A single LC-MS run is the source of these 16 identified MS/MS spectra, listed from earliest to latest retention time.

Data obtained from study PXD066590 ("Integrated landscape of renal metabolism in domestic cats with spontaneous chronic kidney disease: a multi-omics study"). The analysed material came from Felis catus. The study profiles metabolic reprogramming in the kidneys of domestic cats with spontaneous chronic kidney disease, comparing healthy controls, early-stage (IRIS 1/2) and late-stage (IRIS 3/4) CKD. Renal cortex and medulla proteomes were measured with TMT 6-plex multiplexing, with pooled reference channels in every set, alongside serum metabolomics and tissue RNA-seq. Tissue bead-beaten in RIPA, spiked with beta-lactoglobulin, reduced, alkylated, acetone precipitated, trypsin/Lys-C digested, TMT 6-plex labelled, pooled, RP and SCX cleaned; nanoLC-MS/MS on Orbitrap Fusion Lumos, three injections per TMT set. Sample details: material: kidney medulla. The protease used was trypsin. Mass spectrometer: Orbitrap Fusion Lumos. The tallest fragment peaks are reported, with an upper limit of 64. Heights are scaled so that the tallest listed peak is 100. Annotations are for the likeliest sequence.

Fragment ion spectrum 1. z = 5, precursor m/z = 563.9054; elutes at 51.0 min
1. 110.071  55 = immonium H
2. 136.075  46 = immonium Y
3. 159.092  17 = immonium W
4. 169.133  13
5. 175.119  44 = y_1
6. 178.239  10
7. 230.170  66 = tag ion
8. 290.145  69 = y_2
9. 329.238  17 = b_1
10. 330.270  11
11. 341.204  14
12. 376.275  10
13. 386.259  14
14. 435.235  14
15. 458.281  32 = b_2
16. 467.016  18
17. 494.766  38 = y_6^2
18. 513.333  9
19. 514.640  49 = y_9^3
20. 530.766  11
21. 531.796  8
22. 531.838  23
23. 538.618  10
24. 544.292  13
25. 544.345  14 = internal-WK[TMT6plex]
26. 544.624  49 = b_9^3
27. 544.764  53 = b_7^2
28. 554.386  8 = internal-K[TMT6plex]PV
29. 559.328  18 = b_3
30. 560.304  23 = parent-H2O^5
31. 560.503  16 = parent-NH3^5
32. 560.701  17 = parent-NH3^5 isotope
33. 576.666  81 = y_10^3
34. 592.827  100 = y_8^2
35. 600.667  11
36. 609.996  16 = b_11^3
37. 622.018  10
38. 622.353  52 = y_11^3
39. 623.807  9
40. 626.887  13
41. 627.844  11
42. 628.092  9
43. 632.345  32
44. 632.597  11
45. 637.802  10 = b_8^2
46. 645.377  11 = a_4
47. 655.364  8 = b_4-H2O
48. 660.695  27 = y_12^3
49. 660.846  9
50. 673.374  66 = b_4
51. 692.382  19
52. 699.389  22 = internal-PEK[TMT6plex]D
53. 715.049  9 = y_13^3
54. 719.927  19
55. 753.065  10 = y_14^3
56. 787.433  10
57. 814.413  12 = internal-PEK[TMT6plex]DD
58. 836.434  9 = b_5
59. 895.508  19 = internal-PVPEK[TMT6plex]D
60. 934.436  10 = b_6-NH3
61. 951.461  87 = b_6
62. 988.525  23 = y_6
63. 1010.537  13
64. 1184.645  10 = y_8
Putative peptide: [TMT6plex]-VETNYDHWK[TMT6plex]PVPEK[TMT6plex]DDR
Reliability: 0.99
Error: -0.1 ppm; Bond coverage: 12 of 16; Residues the ladder does not order: P10-V11, P12-D15

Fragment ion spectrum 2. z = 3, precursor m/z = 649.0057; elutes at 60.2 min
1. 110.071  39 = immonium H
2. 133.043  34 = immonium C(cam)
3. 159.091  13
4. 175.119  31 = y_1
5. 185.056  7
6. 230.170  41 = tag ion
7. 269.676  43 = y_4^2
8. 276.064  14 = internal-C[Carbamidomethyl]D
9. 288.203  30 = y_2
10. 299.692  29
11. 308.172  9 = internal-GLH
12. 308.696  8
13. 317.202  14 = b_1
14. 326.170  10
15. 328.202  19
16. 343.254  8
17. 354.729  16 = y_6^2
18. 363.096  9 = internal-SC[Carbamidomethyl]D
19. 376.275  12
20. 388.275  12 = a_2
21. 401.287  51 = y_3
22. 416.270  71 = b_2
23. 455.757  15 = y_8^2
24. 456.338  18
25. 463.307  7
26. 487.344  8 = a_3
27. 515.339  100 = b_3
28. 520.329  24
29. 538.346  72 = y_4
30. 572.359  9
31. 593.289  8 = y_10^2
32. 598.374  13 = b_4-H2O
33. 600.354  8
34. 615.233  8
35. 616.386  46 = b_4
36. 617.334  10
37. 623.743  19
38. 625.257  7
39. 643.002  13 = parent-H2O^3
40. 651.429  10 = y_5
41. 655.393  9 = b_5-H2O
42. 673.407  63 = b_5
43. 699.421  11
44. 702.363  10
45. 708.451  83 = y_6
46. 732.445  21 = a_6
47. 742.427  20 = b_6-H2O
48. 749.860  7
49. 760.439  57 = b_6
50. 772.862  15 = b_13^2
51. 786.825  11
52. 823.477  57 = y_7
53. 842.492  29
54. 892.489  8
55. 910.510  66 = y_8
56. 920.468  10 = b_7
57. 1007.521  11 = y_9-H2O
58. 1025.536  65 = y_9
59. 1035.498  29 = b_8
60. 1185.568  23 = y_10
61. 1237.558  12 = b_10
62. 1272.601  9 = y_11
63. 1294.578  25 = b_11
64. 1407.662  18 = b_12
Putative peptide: [TMT6plex]-SVVTGSC[Carbamidomethyl]DSDGLHIIR
Reliability: 0.99
Error: +0.8 ppm; Bond coverage: 15 of 15; Residues the ladder does not order: none

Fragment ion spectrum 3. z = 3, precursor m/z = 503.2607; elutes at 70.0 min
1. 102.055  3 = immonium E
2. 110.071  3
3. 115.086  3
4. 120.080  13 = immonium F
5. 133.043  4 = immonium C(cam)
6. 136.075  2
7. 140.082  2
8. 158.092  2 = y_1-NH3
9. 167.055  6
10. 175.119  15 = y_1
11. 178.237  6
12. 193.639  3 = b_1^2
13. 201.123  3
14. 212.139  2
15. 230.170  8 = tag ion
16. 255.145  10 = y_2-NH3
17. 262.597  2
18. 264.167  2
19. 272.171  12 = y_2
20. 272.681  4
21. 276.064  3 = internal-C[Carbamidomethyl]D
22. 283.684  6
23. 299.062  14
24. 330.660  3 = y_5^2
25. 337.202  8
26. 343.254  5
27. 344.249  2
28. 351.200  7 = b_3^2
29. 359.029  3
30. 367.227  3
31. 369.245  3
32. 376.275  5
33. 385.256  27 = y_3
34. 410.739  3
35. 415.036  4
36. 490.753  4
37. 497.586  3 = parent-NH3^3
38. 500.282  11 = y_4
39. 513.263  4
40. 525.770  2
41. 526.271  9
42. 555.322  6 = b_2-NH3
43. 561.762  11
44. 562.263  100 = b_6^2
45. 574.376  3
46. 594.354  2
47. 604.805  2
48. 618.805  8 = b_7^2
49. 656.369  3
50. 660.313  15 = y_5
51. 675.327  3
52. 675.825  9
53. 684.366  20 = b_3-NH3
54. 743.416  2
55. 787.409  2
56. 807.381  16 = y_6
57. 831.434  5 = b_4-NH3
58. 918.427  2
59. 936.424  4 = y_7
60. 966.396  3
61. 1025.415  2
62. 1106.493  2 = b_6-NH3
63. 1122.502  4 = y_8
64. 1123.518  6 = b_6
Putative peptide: [TMT6plex]-RWEFC[Carbamidomethyl]DIPR
Reliability: 0.99
Error: -0.1 ppm; Bond coverage: 8 of 8; Residues the ladder does not order: none

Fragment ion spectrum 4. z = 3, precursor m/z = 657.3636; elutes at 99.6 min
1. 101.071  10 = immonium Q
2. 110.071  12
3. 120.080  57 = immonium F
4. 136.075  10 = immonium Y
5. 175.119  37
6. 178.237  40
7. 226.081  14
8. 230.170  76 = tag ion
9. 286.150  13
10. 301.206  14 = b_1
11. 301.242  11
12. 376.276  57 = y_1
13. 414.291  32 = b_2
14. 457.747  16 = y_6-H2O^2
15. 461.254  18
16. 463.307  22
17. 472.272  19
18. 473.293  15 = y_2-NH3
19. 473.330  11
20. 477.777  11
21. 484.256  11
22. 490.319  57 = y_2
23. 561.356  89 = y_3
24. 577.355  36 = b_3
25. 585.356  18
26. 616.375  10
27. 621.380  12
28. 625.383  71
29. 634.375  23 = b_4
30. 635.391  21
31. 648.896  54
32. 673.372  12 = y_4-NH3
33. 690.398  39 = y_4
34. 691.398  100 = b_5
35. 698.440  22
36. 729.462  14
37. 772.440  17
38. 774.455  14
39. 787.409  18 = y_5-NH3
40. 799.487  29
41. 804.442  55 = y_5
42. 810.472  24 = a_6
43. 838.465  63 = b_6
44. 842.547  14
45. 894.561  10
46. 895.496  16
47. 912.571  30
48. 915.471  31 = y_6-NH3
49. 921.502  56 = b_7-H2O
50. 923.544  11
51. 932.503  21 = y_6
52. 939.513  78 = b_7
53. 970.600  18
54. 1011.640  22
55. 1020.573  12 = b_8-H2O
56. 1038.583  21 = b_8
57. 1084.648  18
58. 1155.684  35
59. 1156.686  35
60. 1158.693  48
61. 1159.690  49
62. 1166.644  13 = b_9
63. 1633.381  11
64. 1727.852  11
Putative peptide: [TMT6plex]-ALYGGFTVQNEANK[TMT6plex]
Reliability: 0.99
Error: +0.8 ppm; Bond coverage: 13 of 13; Residues the ladder does not order: none

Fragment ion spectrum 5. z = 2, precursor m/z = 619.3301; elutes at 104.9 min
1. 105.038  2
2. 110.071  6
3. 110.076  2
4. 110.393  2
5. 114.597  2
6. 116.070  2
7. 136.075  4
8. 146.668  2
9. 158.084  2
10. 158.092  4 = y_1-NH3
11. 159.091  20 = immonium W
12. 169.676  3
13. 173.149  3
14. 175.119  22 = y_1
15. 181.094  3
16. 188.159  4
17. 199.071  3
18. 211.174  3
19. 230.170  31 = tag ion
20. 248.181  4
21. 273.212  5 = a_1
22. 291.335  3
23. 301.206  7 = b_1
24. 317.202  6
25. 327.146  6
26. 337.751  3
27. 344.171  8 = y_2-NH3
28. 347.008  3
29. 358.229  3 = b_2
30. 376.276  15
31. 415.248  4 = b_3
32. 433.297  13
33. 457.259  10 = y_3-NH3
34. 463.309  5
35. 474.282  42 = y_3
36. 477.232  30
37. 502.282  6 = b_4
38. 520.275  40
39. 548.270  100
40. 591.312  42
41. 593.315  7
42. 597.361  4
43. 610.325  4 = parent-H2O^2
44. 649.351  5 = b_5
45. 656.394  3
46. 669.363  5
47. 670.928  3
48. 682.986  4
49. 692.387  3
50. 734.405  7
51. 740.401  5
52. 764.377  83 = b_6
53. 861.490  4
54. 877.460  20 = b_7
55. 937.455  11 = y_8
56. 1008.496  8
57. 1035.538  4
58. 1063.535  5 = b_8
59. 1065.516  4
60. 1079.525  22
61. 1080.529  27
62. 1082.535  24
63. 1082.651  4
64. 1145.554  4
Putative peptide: [TMT6plex]-AGGSFDLWR
Reliability: 0.99
Error: +0.2 ppm; Bond coverage: 8 of 8; Residues the ladder does not order: none

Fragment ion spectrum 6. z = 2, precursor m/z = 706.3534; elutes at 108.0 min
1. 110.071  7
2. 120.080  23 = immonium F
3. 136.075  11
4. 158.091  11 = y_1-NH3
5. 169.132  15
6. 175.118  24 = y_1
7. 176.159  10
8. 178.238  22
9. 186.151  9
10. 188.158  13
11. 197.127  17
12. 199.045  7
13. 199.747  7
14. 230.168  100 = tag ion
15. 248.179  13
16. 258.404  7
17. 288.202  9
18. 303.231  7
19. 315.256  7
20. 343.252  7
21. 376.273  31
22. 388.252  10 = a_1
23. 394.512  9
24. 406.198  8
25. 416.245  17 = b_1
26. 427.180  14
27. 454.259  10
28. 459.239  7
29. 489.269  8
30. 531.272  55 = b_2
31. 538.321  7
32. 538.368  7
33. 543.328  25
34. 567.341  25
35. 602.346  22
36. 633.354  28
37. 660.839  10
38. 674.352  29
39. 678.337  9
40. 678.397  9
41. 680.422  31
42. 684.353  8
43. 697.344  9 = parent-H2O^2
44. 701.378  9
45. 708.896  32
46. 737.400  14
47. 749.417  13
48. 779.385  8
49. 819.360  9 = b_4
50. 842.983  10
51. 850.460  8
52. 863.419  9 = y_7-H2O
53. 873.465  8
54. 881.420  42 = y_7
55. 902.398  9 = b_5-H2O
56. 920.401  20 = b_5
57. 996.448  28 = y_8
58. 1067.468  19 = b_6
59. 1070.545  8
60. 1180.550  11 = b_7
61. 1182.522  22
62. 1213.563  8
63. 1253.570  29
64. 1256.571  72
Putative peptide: [TMT6plex]-WDQC[Carbamidomethyl]TFLGR
Reliability: 0.99
Error: +0.4 ppm; Bond coverage: 7 of 8; Residues the ladder does not order: Q3-C4

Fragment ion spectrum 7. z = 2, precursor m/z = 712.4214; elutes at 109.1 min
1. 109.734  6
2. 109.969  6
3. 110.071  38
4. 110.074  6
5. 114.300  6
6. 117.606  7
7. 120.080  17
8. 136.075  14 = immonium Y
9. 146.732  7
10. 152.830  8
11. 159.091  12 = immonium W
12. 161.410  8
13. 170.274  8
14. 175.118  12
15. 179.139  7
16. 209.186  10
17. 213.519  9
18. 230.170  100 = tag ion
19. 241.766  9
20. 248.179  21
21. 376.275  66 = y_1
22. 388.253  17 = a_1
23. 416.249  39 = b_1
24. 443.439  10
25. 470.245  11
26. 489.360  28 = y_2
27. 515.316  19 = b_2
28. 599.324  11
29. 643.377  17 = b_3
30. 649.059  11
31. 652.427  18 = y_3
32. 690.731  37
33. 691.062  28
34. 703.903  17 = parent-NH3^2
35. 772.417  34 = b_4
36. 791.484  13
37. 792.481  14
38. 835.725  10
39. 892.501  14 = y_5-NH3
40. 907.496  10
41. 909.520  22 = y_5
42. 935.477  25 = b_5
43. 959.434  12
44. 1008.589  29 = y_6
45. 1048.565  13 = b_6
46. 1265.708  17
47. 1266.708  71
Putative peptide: [TMT6plex]-WVQEYIK[TMT6plex]
Reliability: 0.99
Error: +0.4 ppm; Bond coverage: 6 of 6; Residues the ladder does not order: none

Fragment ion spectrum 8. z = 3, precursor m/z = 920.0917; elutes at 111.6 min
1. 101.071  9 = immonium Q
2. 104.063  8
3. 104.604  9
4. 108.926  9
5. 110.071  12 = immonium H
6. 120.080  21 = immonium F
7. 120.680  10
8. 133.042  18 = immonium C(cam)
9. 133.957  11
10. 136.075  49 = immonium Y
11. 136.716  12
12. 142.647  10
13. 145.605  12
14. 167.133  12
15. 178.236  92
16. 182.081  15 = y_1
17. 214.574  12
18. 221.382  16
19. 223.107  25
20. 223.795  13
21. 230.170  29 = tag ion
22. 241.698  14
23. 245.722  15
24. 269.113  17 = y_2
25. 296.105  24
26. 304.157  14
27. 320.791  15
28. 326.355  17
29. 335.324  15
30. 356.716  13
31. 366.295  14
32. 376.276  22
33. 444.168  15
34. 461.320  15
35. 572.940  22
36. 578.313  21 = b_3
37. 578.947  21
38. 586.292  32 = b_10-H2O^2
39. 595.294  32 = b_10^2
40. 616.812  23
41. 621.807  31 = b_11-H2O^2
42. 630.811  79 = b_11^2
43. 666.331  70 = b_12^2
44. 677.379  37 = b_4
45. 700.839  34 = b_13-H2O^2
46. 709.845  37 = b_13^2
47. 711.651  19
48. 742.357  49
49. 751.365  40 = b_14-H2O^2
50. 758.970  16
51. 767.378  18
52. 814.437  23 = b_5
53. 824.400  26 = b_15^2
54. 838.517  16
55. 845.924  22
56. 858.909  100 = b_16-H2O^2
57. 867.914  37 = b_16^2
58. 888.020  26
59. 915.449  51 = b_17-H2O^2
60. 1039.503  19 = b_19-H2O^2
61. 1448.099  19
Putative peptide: [TMT6plex]-GQYVHSGSSGAASTQSLFTAC[Carbamidomethyl]YSY
Reliability: 0.90
Error: -0.4 ppm; Bond coverage: 11 of 23; Residues the ladder does not order: G1-Y3, S6-G10, T14-Q15, L17-Y22

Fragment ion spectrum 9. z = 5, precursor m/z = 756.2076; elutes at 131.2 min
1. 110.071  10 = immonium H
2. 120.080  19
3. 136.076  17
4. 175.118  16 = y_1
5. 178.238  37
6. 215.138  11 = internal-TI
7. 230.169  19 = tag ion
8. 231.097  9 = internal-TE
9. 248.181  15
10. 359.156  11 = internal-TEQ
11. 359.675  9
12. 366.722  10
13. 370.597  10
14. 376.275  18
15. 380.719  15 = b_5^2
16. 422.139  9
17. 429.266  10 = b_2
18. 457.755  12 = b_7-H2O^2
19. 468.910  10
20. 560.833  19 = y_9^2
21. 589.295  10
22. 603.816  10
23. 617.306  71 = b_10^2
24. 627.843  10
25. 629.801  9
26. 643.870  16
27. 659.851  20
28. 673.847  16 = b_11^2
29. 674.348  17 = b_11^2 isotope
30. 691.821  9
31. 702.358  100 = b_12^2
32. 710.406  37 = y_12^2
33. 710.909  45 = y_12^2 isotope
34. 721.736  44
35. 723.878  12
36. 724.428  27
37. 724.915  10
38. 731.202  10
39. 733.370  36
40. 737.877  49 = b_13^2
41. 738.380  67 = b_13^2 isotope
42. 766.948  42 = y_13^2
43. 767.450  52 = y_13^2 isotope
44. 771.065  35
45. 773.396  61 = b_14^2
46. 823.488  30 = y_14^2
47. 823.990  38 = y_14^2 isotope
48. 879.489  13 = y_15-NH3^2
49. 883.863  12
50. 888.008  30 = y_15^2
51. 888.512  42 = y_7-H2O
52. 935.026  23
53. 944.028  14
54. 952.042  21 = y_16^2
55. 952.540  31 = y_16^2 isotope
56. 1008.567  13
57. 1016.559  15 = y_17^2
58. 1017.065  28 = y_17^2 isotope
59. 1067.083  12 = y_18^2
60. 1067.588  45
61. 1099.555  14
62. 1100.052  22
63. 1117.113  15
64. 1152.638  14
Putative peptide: [TMT6plex]-QAPPHATEDGIGAAVTEQELLALDTIRPEHVLR
Reliability: 0.98
Error: -1.2 ppm; Bond coverage: 16 of 32; Residues the ladder does not order: Q1-A2, P3-H5, A6-G10, A22-D24, T25-L32

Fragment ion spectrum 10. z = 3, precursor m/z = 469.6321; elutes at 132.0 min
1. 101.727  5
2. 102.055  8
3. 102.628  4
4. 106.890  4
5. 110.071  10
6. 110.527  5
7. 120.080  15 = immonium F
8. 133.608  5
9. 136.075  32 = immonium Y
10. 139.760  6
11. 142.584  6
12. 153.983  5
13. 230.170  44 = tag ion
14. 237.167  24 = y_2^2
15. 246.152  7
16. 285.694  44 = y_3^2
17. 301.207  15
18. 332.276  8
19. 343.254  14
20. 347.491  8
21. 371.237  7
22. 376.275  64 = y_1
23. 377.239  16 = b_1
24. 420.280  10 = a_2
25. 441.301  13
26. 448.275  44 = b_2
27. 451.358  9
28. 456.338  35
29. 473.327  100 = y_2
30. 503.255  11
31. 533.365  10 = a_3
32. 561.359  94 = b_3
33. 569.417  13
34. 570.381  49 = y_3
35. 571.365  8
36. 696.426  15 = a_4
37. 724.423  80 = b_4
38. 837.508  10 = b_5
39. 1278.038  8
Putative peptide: [TMT6plex]-FAIYLPPK[TMT6plex]
Reliability: 0.99
Error: +0.4 ppm; Bond coverage: 7 of 7; Residues the ladder does not order: none

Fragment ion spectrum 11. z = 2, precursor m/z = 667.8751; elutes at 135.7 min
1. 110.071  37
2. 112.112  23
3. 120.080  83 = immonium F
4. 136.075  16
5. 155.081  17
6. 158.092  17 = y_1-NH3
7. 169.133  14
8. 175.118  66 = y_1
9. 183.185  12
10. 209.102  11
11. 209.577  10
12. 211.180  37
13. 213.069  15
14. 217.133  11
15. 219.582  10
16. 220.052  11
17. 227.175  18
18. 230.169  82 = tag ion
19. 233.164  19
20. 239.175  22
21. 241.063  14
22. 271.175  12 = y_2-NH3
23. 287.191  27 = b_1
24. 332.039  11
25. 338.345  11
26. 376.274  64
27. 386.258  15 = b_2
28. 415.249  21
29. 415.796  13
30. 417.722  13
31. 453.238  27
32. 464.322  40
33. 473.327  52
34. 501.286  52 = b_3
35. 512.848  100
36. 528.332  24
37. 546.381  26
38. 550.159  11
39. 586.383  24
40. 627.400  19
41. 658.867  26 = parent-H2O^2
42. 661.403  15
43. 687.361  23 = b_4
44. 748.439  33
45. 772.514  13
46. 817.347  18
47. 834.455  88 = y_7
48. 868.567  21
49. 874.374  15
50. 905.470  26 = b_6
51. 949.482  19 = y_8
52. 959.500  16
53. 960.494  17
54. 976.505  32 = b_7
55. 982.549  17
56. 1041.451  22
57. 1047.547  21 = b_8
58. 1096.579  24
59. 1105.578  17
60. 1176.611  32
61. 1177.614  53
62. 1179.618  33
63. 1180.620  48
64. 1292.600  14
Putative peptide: [TMT6plex]-GVDWFAAAIR
Reliability: 0.99
Error: +0.8 ppm; Bond coverage: 8 of 9; Residues the ladder does not order: F5-A6

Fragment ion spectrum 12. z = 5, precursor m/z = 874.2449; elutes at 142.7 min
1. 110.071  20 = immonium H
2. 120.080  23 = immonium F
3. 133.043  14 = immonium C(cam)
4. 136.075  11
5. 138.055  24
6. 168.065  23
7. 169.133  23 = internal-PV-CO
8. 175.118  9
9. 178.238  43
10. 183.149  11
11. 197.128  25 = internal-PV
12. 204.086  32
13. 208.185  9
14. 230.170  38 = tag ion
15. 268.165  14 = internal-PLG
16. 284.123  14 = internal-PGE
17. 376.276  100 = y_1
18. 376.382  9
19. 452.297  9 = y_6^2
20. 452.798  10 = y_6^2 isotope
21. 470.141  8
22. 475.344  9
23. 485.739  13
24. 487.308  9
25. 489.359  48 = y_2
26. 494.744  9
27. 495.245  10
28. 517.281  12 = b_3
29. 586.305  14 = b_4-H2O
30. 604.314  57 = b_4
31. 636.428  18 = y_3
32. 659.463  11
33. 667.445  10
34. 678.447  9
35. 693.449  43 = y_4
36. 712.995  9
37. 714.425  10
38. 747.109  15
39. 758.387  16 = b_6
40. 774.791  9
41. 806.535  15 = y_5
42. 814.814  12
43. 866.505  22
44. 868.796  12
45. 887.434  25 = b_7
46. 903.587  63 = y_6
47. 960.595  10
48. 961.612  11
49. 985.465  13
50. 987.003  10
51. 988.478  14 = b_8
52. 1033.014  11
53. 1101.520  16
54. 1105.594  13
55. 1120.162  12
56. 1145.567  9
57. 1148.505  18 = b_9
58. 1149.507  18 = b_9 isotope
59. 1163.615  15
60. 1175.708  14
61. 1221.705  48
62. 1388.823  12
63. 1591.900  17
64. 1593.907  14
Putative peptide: [TMT6plex]-EASSPGETC[Carbamidomethyl]PVLVEC[Carbamidomethyl]EDGGC[Carbamidomethyl]FPAHHVIVTVPLGFLK[TMT6plex]
Reliability: 0.90
Error: +0.9 ppm; Bond coverage: 12 of 35; Residues the ladder does not order: E1-S3, P5-G6, P10-V30

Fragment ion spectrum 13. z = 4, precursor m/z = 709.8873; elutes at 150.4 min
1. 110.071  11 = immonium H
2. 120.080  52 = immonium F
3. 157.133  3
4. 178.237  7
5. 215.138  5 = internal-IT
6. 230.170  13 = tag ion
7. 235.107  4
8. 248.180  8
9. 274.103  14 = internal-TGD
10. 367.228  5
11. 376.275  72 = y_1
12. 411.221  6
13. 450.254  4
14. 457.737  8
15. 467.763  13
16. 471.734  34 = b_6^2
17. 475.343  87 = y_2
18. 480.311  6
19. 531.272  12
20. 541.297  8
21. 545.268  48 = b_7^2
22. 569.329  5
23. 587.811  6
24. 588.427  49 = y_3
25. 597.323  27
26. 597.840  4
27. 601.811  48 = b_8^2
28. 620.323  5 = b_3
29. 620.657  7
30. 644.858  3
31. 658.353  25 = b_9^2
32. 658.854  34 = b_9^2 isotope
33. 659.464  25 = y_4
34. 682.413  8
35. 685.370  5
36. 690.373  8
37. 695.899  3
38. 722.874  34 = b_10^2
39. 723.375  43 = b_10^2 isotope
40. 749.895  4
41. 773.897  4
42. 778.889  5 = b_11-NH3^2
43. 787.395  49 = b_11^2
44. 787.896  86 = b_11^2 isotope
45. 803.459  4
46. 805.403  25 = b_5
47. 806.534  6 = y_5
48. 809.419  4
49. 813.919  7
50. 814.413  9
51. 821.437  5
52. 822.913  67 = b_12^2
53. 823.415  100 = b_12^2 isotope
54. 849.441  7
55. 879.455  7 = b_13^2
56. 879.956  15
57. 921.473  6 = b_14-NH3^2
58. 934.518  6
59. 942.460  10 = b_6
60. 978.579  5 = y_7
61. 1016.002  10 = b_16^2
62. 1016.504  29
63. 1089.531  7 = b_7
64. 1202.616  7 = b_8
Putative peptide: [TMT6plex]-EFNGQHFILEEAITGDFALVK[TMT6plex]
Reliability: 0.99
Error: -0.4 ppm; Bond coverage: 16 of 20; Residues the ladder does not order: E1-N3, G4-Q5, G15-D16

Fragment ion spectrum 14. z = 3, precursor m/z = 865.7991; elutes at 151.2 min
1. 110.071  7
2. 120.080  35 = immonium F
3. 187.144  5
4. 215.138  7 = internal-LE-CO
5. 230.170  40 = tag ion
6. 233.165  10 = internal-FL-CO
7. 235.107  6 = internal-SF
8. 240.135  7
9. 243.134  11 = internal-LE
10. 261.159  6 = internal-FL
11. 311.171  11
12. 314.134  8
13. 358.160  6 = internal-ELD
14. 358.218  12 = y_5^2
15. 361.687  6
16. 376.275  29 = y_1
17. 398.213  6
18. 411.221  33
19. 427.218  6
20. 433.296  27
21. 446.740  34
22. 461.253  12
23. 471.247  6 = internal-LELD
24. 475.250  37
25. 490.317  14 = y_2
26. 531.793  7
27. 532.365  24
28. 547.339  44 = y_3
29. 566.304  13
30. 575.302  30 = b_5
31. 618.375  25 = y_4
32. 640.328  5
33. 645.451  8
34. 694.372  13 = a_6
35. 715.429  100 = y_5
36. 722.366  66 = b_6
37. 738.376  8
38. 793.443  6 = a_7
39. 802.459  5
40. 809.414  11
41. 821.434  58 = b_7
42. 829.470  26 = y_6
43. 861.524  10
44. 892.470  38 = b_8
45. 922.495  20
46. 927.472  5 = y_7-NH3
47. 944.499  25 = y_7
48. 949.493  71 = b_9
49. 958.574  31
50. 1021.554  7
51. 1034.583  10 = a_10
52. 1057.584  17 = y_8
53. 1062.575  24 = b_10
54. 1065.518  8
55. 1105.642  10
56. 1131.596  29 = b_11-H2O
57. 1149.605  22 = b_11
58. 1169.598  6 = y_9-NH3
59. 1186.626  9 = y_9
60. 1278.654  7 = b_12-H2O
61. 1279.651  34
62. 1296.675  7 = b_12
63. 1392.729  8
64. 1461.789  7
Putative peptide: [TMT6plex]-GGSSGFVAGLSFLELDNPAGNK[TMT6plex]
Reliability: 0.99
Error: +0.3 ppm; Bond coverage: 17 of 21; Residues the ladder does not order: G1-G5

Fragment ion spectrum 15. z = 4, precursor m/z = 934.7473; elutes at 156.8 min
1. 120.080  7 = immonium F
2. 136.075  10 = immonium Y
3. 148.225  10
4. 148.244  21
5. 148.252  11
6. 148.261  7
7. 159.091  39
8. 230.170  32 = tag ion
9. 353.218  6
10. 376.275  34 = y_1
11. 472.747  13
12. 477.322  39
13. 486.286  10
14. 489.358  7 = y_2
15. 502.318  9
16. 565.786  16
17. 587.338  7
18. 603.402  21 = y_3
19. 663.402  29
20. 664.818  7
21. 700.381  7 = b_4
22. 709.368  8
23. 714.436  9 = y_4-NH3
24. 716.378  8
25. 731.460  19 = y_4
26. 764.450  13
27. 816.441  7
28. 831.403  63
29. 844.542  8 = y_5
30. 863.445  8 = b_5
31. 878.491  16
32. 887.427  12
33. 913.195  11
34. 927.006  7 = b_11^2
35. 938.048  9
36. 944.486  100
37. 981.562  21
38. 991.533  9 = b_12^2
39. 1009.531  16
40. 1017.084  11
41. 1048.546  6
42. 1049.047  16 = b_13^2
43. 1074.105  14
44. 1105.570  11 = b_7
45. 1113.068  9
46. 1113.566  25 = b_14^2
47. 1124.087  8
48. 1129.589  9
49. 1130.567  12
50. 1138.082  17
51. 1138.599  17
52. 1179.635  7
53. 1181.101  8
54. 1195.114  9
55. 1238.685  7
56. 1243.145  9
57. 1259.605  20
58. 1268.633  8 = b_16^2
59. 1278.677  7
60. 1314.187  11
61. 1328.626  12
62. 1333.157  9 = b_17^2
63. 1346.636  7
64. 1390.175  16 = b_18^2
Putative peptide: [TMT6plex]-LNNEYLELNYK[TMT6plex]EDEYFENIIQNLK[TMT6plex]
Reliability: 0.99
Error: -1.4 ppm; Bond coverage: 15 of 23; Residues the ladder does not order: L1-E4, L6-E7, L8-K11, Y15-F16
Another precursor seems to contribute: [TMT6plex]-NAATEDLWESLENASGK[TMT6plex]PIAAVMNTWTK[TMT6plex], charge 4, m/z 934.50; its peaks: y_2 477.32, b_3 486.29, b_4 587.34, y_3 663.40, b_5 716.38, y_4 764.45, b_6 831.40, y_5 878.49, b_7 944.49, y_6 1009.53, b_8 1130.57, y_8 1179.64, b_9 1259.61, b_10 1346.64

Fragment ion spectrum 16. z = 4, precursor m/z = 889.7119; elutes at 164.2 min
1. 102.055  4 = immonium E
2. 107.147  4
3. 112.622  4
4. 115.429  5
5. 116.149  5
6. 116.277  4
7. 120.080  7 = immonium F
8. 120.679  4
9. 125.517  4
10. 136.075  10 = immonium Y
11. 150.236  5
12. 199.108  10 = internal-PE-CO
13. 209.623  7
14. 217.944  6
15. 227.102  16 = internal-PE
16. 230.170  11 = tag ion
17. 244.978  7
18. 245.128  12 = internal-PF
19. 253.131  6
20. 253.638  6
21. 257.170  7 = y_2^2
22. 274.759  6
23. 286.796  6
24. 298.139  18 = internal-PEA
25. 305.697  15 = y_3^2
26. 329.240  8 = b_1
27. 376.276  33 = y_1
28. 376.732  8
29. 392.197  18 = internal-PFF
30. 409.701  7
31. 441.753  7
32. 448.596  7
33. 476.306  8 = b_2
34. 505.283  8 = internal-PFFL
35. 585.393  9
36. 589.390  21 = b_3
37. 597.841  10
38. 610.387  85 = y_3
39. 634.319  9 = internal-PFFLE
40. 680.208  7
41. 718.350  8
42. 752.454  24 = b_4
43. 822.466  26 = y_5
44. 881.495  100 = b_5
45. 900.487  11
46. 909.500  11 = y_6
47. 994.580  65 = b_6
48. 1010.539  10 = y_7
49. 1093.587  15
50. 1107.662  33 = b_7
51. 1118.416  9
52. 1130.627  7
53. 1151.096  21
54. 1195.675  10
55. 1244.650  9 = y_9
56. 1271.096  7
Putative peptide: [TMT6plex]-VFLYELLPEAPFFLEC[Carbamidomethyl]NSFTSPDPHK[TMT6plex]
Reliability: 0.99
Error: -0.5 ppm; Bond coverage: 14 of 25; Residues the ladder does not order: P8-N17, S18-F19, P22-D23